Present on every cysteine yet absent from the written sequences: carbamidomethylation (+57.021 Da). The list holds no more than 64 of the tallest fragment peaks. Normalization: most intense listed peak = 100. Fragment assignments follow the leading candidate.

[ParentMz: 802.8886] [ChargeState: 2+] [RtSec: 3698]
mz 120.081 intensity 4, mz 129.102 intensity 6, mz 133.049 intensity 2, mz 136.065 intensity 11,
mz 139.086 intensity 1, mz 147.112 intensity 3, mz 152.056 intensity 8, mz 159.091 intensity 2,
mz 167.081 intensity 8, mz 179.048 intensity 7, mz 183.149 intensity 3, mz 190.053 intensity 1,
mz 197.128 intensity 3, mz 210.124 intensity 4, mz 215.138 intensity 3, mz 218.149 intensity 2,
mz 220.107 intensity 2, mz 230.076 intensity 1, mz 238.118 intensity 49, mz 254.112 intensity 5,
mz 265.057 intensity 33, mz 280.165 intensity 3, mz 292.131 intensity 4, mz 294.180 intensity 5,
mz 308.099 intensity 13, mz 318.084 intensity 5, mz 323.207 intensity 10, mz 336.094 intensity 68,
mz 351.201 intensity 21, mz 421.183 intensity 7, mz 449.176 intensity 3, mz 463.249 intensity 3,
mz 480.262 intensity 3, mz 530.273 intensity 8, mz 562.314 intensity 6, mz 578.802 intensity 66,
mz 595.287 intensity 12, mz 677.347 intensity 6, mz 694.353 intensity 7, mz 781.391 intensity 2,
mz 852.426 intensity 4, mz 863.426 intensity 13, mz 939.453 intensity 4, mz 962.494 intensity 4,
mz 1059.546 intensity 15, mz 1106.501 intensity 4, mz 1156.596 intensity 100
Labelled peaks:
147.11 → y1 +K
218.15 → y2 +A
463.25 → y5 +SAS
562.31 → y6 +V
677.35 → y7 +D
863.43 → y8 +W
962.49 → y9 +V
1059.55 → y10 +P
530.27 → y10 2+
1156.60 → y11 +P
578.80 → y11 2+
265.06 → b2 +S[Phospho]P
336.09 → b3 +A
449.18 → b4 +L
129.10 → y1-H2O
167.08 → b2-H3PO4
238.12 → b3-H3PO4
318.08 → b3-H2O
351.20 → b4-H3PO4
308.10 → a3
421.18 → a4
197.13 → internal PV
294.18 → internal PPV
480.26 → internal PPVW
595.29 → internal PPVWD
694.35 → internal PPVWDV
159.09 → imm. W
Call: S[Phospho]PALPPVWDVSASAK
Probability correct: 99%
Modified residues: phosphorylation on S1
Calculated monoisotopic mass: 1603.7647 Da
Mass error: -1.3 ppm
Share of listed intensity explained: 85%
Bond coverage: 11 of 14
Precursor neutral mass: 1603.763 Da

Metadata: The analysed material came from Homo sapiens. Sample conditions: material: cancer cell line. For digestion, trypsin was used. Mass spectrometer used: Q Exactive Plus.